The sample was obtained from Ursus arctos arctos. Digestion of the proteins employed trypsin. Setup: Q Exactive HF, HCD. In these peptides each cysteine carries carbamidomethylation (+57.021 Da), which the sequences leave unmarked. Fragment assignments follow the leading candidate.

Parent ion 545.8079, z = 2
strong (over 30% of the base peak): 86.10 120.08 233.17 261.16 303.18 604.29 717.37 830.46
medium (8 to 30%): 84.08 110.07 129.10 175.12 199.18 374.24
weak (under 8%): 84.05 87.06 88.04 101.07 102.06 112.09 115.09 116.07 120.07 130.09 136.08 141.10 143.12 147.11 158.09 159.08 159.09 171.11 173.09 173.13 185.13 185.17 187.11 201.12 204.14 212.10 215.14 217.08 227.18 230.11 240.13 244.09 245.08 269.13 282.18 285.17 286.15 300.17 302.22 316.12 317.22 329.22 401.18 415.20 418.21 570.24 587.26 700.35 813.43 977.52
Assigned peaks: 175.12 is y1 +R; 303.18 is y2 +Q; 418.21 is y3 +D; 604.29 is y4 +W; 717.37 is y5 +L; 830.46 is y6 +L; 977.52 is y7 +F; 261.16 is b2 +LF; 374.24 is b3 +L; 158.09 is y1-NH3; 285.17 is y2-H2O; 286.15 is y2-NH3; 401.18 is y3-NH3; 587.26 is y4-NH3; 700.35 is y5-NH3; 813.43 is y6-NH3; 233.17 is a2; 199.18 is int(LL-CO); 227.18 is int(LL); 244.09 is int(DQ); 300.17 is int(LW); 415.20 is int(LWD); 84.05 is imm(Q-NH3); 86.10 is imm(L/I); 88.04 is imm(D); 101.07 is imm(Q); 112.09 is imm(R-NH3); 120.08 is imm(F); 159.09 is imm(W)
Shortlist:
1. LFLLWDQR | 99%
Modifications: none
Monoisotopic mass: 1089.5971 Da
Precursor mass error: +3.8 ppm
Share of listed intensity explained: 82%
Bonds covered: 7 of 7
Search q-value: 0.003